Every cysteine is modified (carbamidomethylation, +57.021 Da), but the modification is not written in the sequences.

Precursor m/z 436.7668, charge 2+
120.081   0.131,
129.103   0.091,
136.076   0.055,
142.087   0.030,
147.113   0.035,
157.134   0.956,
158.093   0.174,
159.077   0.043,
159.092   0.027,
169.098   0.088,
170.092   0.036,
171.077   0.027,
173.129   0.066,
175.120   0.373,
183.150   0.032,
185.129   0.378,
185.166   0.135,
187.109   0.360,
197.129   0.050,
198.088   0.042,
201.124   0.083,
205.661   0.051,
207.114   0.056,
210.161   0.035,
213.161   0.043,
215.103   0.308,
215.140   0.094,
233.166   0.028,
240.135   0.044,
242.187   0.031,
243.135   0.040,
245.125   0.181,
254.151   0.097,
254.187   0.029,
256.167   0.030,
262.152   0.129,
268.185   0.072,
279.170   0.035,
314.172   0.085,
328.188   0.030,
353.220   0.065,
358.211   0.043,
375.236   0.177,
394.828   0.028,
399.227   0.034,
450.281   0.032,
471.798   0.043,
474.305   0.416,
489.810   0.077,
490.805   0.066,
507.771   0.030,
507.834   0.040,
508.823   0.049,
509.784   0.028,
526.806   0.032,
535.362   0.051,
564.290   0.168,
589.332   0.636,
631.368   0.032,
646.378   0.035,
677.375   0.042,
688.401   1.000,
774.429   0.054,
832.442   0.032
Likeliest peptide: AIVDVISR, almost certain
PTMs: none
Calculated mass: 871.5127 Da
Precursor mass error: +7.2 ppm
Bonds covered: 6 of 7
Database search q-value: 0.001
Species: Mytilus galloprovincialis
Peak annotations:
120.081   0.131 = none,
129.103   0.091 = none,
136.076   0.055 = none,
142.087   0.030 = none,
147.113   0.035 = none,
157.134   0.956 = a2,
158.093   0.174 = y1-NH3,
159.077   0.043 = none,
159.092   0.027 = none,
169.098   0.088 = none,
170.092   0.036 = none,
171.077   0.027 = none,
173.129   0.066 = internal IS-CO,
175.120   0.373 = y1,
183.150   0.032 = none,
185.129   0.378 = b2,
185.166   0.135 = internal IV-CO,
187.109   0.360 = internal VD-CO,
197.129   0.050 = none,
198.088   0.042 = none,
201.124   0.083 = internal IS,
205.661   0.051 = none,
207.114   0.056 = none,
210.161   0.035 = none,
213.161   0.043 = internal IV,
215.103   0.308 = internal VD,
215.140   0.094 = none,
233.166   0.028 = none,
240.135   0.044 = none,
242.187   0.031 = none,
243.135   0.040 = none,
245.125   0.181 = y2-NH3,
254.151   0.097 = none,
254.187   0.029 = none,
256.167   0.030 = none,
262.152   0.129 = y2,
268.185   0.072 = none,
279.170   0.035 = none,
314.172   0.085 = internal VDV,
328.188   0.030 = internal IVD,
353.220   0.065 = none,
358.211   0.043 = y3-NH3,
375.236   0.177 = y3,
394.828   0.028 = none,
399.227   0.034 = b4,
450.281   0.032 = none,
471.798   0.043 = none,
474.305   0.416 = y4,
489.810   0.077 = none,
490.805   0.066 = none,
507.771   0.030 = none,
507.834   0.040 = none,
508.823   0.049 = none,
509.784   0.028 = none,
526.806   0.032 = none,
535.362   0.051 = none,
564.290   0.168 = none,
589.332   0.636 = y5,
631.368   0.032 = none,
646.378   0.035 = none,
677.375   0.042 = none,
688.401   1.000 = y6,
774.429   0.054 = none,
832.442   0.032 = none

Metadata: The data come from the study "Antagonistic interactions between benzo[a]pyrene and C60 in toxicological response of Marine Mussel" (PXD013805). The biological source of the sample is Mytilus galloprovincialis. Experimental condition: material: digestive gland. Proteins were cut into peptides with trypsin. Acquisition instrument: LTQ Orbitrap Velos.